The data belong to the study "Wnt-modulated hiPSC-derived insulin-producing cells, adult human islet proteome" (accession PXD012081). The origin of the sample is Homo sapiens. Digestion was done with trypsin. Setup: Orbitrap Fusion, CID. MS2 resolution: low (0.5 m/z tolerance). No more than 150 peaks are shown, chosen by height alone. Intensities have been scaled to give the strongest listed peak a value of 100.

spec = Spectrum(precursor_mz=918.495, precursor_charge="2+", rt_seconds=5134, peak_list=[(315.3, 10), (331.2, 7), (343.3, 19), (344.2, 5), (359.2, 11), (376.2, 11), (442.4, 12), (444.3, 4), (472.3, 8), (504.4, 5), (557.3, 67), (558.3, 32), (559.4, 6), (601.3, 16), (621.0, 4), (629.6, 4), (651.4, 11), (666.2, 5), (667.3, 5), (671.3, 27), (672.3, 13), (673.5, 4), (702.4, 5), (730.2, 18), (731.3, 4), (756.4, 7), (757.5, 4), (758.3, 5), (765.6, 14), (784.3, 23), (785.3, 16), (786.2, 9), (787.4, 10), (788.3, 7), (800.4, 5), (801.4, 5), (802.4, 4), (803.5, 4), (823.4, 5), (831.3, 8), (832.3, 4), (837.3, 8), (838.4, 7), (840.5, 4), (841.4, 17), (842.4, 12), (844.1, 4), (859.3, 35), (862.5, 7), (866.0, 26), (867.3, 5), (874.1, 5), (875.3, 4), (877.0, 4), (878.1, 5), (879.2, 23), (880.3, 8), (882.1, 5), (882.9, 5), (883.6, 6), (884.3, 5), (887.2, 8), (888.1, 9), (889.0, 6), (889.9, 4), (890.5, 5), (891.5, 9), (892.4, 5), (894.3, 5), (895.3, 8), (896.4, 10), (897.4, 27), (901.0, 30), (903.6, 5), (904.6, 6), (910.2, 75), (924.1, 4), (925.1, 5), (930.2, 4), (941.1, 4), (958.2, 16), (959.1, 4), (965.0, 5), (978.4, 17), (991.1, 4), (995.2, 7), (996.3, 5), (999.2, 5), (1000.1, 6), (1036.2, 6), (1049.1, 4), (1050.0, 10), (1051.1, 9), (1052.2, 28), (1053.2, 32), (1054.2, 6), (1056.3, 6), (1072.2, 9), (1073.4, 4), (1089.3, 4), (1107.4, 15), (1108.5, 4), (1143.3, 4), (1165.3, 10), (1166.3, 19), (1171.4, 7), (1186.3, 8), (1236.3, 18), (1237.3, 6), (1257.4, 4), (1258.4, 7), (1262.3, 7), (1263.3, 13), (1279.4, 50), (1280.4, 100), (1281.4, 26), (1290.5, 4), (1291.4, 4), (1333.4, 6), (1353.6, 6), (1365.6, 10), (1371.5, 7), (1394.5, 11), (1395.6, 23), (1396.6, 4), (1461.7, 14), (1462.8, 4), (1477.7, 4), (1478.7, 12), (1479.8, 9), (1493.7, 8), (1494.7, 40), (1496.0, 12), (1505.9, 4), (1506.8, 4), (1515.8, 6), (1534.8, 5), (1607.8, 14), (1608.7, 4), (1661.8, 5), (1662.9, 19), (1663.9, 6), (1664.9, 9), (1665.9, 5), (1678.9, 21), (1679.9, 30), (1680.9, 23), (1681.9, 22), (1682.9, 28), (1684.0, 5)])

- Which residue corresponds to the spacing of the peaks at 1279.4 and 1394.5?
  That is a gap of 115.1, so it matches aspartate (D) (residue mass 115.0).

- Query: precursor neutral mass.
  From (m/z − 1.00728) × 2 we get 1834.975 Da.

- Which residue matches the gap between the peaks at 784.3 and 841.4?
  Spacing 57.1 -> glycine (G), residue mass 57.0.

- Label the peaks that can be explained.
  y5 = 666.2; y7 = 837.3; y10 = 1052.2; y11 = 1165.3; y12 = 1279.4; y13 = 1394.5; y14 = 1493.7; b1 = 343.3; b2 = 442.4; b3 = 557.3; b4 = 671.3; b5 = 784.3; b6 = 841.4; b9 = 1056.3; b14 = 1661.8; y9-NH3 = 978.4; b6-H2O = 823.4; b7-H2O = 894.3; b7-NH3 = 895.3; b12-NH3 = 1353.6; b13-H2O = 1515.8; a1 = 315.3; a5 = 756.4; parent-NH3++ = 910.2; b3 13C = 558.3; b4 13C = 672.3; b6 13C = 842.4

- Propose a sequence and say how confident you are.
  [TMT6plex]-IVDNLGASGNSLYQR
Est. probability: 0.99

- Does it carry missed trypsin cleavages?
  No missed cleavages.

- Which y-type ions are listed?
  y5, y7, y10, y11, y12, y13 and y14.

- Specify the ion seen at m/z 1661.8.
  m/z 1661.8 is labelled b14, which refers to the first 14 residues (IVDNLGASGNSLYQ), charge 1+.

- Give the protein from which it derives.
  Superkiller complex protein 3 (SKIC3, Q6PGP7), residues 335 to 349.